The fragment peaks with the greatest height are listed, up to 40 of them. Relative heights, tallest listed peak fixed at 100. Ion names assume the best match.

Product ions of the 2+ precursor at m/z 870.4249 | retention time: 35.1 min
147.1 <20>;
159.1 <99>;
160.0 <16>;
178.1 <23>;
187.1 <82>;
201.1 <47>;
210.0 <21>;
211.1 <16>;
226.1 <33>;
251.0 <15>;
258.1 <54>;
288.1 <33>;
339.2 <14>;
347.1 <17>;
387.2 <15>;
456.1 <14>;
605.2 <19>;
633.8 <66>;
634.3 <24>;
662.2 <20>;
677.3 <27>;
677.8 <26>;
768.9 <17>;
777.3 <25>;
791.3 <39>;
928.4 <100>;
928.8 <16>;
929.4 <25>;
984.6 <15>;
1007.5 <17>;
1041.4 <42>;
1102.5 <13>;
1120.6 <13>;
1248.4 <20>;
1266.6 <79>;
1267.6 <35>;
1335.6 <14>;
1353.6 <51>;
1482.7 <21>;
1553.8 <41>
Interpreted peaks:
- 147.1: y(1)+
- 159.1: a(2)+
- 187.1: b(2)+
- 258.1: b(3)+
- 347.1: y(3)+
- 387.2: b(4)+
- 456.1: b(5)-H2O+
- 605.2: y(5)+
- 633.8: y(10)++
- 677.3: y(11)++
- 777.3: y(13)++
- 791.3: y(6)+
- 928.4: y(7)+
- 1041.4: y(8)+
- 1266.6: y(10)+
- 1267.6: y(10)+ 13C
- 1335.6: y(11)-H2O+
- 1353.6: y(11)+
- 1482.7: y(12)+
- 1553.8: y(13)+
Leading candidate: SVAESPQLHE(+57.02)EESLK (0.30); alternatively SVAESPQLHEE(+57.02)ESLK (0.20); alternatively SVAESPQLHEEE(+57.02)SLK (0.20); alternatively something else (0.30)
The doubt is over which residue is modified.

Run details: The peptides come from proteins digested with trypsin. Which fragmentation method? HCD. The fragment scans are low resolution (about ±0.5 m/z).